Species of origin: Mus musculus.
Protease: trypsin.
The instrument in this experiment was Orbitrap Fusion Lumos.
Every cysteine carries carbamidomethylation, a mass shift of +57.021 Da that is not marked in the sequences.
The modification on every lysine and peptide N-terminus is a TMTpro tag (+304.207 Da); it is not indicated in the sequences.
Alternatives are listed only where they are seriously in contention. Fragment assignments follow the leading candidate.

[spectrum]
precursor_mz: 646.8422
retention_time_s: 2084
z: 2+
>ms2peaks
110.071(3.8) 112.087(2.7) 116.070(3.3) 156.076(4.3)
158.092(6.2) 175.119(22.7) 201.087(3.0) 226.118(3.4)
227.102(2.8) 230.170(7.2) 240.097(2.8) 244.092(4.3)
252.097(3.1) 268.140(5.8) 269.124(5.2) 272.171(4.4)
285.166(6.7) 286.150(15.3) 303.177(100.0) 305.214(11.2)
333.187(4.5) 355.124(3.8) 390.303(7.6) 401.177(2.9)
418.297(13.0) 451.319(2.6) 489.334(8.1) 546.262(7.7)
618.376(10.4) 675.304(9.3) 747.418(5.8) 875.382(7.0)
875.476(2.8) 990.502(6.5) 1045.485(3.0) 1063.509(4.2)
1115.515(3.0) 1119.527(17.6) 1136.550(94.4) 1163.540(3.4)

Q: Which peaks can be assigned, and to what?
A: y1 175.119; y2 303.177; y4 546.262; y5 675.304; y7 875.382; b1 418.297; b2 489.334; b3 618.376; b4 747.418; b5 875.476; b6 990.502; y1-17 158.092; y2-18 285.166; y2-17 286.150; y3-17 401.177; a1 390.303; int(AE) 201.087; int(QD) 244.092; immonium R-17 112.087; cleaved tag 305.214

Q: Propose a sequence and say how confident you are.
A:
1. IAEEQDQR (confidence 99%)

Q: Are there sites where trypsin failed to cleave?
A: There are none.

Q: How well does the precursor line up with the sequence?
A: The expected m/z is 646.8419, making the error +0.4 ppm.